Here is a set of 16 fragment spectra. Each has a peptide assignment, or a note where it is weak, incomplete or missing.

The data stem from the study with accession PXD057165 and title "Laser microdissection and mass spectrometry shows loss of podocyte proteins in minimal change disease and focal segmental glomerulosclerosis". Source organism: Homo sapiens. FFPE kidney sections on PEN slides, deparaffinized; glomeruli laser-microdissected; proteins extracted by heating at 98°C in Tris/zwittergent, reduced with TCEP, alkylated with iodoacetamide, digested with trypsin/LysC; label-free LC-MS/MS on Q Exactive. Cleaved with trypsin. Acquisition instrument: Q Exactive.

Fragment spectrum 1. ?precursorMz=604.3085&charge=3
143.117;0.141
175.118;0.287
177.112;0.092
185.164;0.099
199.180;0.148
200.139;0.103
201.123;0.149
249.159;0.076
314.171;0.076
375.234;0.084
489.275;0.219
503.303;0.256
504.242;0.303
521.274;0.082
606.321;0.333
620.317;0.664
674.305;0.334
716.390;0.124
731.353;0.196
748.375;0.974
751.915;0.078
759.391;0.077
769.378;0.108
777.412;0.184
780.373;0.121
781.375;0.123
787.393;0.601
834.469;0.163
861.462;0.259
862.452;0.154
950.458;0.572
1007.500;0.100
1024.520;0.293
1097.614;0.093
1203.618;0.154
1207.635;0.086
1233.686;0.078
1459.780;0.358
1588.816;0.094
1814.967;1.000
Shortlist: no confident match

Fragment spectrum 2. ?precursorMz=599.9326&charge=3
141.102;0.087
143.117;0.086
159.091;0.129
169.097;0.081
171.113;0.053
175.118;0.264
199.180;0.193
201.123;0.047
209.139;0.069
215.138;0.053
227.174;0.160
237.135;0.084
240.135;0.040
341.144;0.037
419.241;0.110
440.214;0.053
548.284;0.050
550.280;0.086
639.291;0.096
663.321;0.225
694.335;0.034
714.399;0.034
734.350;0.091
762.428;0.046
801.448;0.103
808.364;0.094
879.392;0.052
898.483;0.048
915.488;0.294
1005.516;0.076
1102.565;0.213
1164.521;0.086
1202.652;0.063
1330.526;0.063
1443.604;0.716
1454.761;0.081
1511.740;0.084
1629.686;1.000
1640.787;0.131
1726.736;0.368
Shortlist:
  APWIEQEGPEYWDR plus a sodium ion in place of a proton (+21.982 Da), site not determined | 40%
Fragment ions: 141.10 is a2, 159.09 is imm W, 169.10 is b2, 175.12 is y1, 639.29 is y4, 1330.53 is y10, 1443.60 is y11, 1629.69 is y12, 1726.74 is y13

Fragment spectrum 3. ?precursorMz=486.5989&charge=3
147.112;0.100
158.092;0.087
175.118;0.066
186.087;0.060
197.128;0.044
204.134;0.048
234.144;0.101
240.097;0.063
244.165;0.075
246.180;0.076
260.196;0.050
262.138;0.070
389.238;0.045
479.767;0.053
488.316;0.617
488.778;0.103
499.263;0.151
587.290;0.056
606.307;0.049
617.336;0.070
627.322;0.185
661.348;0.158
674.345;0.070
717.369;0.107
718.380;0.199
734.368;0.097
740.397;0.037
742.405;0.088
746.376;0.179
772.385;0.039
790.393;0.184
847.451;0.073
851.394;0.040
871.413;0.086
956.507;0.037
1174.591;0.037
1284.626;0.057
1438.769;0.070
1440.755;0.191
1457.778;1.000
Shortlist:
  RQVDQLTNDK[+14.0157]AR | 30%
  RQVDQLTND[+14.0157]KAR | 5%
Fragment ions, taking the likeliest candidate: 158.09 is y1-NH3, 175.12 is y1, 499.26 is b4, 617.34 is y5, 627.32 is b5, 718.38 is y6, 740.40 is b6, 1457.78 is precursor

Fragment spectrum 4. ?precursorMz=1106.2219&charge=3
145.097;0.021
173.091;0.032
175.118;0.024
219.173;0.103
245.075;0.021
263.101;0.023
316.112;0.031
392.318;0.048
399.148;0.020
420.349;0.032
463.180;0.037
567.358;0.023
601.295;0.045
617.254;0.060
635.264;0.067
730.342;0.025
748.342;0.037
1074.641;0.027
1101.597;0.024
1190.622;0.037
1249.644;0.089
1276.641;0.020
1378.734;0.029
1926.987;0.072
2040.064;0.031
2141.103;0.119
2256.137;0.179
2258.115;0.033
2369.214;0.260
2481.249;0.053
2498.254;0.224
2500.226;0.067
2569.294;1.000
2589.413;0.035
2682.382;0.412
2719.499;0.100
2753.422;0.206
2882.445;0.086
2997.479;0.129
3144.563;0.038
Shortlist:
  TAFDEAIAELDTLSEESYK[+14.0157]DSTLIMQLLR | 50%
  TAFDEAIAELDTLSE[+14.0157]ESYKDSTLIMQLLR | 10%
  TAFDEAIAELDTLSEE[+14.0157]SYKDSTLIMQLLR | 10%
  TAFDEAIAELDTLSEESYKD[+14.0157]STLIMQLLR | 10%
Protein: 14-3-3 protein zeta/delta (YWHAZ, P63104)
Protein positions: 194-222
Fragment ions, taking the likeliest candidate: 145.10 is a2, 173.09 is b2, 175.12 is y1, 245.08 is internal DE, 263.10 is internal FD, 316.11 is internal DEA, 463.18 is internal AFDE, 617.25 is b6-H2O, 635.26 is b6, 730.34 is b7-H2O, 748.34 is b7, 1074.64 is y9, 1249.64 is y21^2, 1276.64 is y22-NH3^2, 1926.99 is y16, 2040.06 is y17, 2141.10 is y18, 2256.14 is y19, 2369.21 is y20, 2481.25 is y21-NH3, 2498.25 is y21, 2569.29 is y22, 2682.38 is y23, 2753.42 is y24, 2882.45 is y25, 2997.48 is y26, 3144.56 is y27

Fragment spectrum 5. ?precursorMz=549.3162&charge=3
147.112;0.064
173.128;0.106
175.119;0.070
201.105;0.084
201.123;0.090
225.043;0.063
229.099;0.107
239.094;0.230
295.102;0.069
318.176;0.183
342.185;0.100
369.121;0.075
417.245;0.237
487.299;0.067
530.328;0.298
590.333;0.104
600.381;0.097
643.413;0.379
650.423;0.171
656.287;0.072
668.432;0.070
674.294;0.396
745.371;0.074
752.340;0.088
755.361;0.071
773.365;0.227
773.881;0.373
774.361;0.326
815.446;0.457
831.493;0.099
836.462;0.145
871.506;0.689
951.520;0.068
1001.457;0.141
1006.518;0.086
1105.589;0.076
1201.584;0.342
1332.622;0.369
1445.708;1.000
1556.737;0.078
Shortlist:
  K[+14.0157]LTPITYPQGLAMAK | 35%
Fragment ions: 147.11 is y1, 201.12 is y2-NH3, 590.33 is y6, 650.42 is b6-H2O, 668.43 is b6, 815.45 is y8, 831.49 is b7

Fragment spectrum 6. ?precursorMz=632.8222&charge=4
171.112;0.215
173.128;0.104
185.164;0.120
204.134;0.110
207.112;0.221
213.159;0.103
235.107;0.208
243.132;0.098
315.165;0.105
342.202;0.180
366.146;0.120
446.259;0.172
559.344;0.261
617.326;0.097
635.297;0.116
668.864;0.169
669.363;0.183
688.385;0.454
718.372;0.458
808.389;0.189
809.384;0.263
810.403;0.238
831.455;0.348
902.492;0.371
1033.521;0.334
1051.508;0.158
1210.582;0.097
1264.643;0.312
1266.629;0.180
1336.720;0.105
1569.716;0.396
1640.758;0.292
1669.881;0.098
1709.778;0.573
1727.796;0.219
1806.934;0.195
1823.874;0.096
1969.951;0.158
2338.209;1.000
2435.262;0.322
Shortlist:
  WNTEDK[+14.0157]VSHVSTGGGASLELLEGK | 25%
  WNTE[+14.0157]DKVSHVSTGGGASLELLEGK | 5%
  WNTED[+14.0157]KVSHVSTGGGASLELLEGK | 5%
Fragment ions, taking the likeliest candidate: 204.13 is y2, 315.17 is y3-H2O, 446.26 is y4, 559.34 is y5, 688.39 is y6, 1210.58 is b10, 1569.72 is b15, 1640.76 is b16, 1709.78 is b17-H2O, 1727.80 is b17

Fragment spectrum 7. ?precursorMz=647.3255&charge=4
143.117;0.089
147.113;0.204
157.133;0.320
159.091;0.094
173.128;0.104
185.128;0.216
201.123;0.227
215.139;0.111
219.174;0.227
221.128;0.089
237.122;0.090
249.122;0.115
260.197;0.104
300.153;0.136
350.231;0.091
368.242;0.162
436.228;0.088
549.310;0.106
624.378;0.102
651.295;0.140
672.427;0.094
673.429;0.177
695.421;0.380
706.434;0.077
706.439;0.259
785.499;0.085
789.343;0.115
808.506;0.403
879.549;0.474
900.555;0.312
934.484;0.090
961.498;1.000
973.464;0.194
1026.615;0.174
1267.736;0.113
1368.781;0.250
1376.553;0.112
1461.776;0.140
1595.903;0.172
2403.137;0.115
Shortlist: not identified

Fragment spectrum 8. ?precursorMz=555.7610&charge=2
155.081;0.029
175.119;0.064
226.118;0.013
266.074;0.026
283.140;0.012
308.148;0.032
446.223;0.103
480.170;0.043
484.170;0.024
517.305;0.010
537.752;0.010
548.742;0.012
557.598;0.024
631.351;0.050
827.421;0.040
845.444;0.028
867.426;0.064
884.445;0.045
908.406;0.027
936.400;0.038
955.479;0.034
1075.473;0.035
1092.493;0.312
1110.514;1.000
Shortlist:
  QDVDNASLAR + a sodium ion in place of a proton (+21.982 Da) (site open) | 40%
Fragment ions: 175.12 is y1, 480.17 is b4, 517.31 is y5, 631.35 is y6, 867.43 is y8, 908.41 is a9, 936.40 is b9, 1110.51 is precursor

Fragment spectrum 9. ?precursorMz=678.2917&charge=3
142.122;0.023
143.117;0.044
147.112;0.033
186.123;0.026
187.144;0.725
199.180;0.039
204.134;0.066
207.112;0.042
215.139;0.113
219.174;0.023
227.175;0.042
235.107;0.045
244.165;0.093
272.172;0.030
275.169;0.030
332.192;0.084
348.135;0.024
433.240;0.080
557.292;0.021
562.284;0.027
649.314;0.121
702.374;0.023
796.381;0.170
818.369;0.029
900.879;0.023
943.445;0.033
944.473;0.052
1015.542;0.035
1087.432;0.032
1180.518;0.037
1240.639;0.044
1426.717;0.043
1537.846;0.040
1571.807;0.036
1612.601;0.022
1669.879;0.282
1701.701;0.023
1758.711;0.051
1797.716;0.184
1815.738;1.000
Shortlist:
  RNSRDQC[+57.0215]C[+57.0215]IISGESGAGK + a calcium ion in place of two protons (+37.947 Da) (site open) | 40%
Fragment ions: 147.11 is y1, 186.12 is y2-H2O, 204.13 is y2, 275.17 is y3, 332.19 is y4, 1701.70 is b14, 1758.71 is b15

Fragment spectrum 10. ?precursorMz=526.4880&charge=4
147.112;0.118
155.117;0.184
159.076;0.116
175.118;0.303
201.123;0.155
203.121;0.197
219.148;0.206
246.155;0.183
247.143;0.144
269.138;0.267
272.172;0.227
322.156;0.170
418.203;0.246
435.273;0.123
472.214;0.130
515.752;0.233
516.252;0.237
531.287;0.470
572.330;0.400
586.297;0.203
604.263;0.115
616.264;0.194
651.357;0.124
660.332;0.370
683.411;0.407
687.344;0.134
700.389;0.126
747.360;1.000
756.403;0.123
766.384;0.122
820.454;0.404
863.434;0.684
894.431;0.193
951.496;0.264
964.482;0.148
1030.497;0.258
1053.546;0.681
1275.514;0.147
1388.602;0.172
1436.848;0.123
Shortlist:
  RAEDGSVIDYELIDQDAR with a calcium ion in place of two protons (+37.947 Da); the site is not settled | 40%
Fragment ions: 175.12 is y1, 246.16 is y2, 472.21 is b4, 604.26 is y5, 616.26 is b6, 1275.51 is y10, 1388.60 is y11

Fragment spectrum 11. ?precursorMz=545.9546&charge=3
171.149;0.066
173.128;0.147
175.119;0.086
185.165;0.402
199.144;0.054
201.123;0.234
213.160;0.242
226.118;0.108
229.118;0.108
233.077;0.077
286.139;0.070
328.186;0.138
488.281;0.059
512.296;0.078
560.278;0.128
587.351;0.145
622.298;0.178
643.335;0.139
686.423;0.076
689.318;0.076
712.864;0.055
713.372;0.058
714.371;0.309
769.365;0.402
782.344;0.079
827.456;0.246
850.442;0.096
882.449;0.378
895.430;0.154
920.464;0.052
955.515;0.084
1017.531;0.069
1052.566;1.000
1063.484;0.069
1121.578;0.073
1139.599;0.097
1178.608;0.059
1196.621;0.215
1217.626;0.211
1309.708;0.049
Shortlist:
  SIAFPSIGSGRN[+0.9840]GFPK | 40%
Fragment ions: 173.13 is a2, 201.12 is b2, 920.46 is y9, 1217.63 is y12

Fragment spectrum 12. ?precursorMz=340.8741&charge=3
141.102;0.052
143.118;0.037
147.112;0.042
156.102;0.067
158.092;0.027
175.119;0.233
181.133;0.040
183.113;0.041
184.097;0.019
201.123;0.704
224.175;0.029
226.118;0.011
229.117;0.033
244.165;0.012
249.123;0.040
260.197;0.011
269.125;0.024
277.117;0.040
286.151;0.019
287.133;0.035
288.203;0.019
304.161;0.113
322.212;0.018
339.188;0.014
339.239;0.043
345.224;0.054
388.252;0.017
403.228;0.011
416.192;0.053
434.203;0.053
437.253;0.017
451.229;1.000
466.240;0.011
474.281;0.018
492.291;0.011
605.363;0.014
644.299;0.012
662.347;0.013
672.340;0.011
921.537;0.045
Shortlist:
  VD[+14.0157]KLYAGLK | 20%
  VDK[+14.0157]LYAGLK | 15%
  KAM[+15.9949]SKLGLR as its M+1 isotope | 10%
Fragment ions, taking the likeliest candidate: 147.11 is y1, 201.12 is a2, 229.12 is b2, 260.20 is y2, 388.25 is y4, 921.54 is y8

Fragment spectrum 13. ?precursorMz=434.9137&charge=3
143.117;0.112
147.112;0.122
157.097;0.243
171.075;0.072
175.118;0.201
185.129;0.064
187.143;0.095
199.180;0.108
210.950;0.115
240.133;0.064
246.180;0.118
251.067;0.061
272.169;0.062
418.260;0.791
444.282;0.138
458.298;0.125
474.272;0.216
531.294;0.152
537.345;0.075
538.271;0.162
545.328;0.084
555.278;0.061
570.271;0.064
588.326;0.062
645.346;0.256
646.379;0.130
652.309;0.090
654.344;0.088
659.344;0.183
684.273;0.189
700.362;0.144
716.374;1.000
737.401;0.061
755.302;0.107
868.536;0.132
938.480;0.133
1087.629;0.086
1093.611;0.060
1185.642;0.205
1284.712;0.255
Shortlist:
  QSVDKVTSPTK[+14.0157]V | 15%
  QSVDK[+14.0157]VTSPTKV | 10%
Fragment ions, taking the likeliest candidate: 458.30 is y4, 545.33 is y5, 646.38 is y6, 1087.63 is y10, 1185.64 is b11

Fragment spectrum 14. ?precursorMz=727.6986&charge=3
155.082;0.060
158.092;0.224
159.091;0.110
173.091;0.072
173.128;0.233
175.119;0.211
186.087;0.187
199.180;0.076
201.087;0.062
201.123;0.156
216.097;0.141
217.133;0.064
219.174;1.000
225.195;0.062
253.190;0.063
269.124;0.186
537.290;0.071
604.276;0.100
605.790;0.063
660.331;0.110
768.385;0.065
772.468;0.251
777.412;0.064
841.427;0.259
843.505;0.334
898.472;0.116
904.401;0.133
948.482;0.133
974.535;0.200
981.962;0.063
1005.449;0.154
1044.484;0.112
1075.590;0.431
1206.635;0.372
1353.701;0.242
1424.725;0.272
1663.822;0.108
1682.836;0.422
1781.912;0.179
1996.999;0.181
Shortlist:
  NATNVEQAFMTMAAEIK[+27.9949]KR | 60%
  NATNVEQAFMTMAAEIKK[+27.9949]R | 25%
Protein: Ras-related protein Rab-1B (RAB1B, Q9H0U4)
Protein positions: 154-172
Fragment ions, taking the likeliest candidate: 155.08 is internal AT-H2O, 158.09 is a2, 173.09 is internal AT, 175.12 is y1, 186.09 is b2, 201.09 is internal AE, 216.10 is internal TN, 269.12 is b3-H2O, 768.39 is y13-NH3^2, 772.47 is y6, 841.43 is y14^2, 843.51 is y7, 974.54 is y8, 1075.59 is y9, 1206.64 is y10, 1353.70 is y11, 1424.73 is y12, 1663.82 is y14-H2O

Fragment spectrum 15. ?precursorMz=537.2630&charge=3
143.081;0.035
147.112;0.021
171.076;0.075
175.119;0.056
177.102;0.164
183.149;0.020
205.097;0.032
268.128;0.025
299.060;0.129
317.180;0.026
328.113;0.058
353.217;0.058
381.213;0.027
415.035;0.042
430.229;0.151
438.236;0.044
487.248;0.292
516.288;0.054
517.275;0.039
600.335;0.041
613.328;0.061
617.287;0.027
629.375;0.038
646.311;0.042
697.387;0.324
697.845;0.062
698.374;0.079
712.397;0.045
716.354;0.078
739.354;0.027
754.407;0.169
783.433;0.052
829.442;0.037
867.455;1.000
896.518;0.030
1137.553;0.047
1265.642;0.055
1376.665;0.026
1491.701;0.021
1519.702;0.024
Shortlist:
  TNEKVELQELNDR with a sodium ion in place of a proton (+21.982 Da) (unlocalised) | 40%
Fragment ions: 175.12 is y1, 328.11 is b3-NH3, 517.28 is y4, 646.31 is y5, 697.85 is y11^2, 1137.55 is y9, 1265.64 is y10, 1376.67 is y11-H2O, 1491.70 is y12-NH3

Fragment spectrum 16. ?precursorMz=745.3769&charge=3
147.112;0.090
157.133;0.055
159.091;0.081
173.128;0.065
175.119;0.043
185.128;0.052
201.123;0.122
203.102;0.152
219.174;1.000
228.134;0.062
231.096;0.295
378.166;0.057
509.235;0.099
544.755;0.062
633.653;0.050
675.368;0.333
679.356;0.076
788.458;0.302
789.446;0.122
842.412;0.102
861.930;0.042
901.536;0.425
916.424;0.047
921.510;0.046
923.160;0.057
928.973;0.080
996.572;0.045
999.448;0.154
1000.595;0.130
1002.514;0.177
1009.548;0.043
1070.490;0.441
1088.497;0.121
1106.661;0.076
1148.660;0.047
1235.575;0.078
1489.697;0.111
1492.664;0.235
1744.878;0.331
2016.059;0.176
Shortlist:
  TEFLSFMNTELAAFTK[+14.0157]NQK | 35%
Fragment ions: 147.11 is y1, 203.10 is a2, 231.10 is b2, 378.17 is b3, 921.51 is y8, 928.97 is y16^2, 1002.51 is y17^2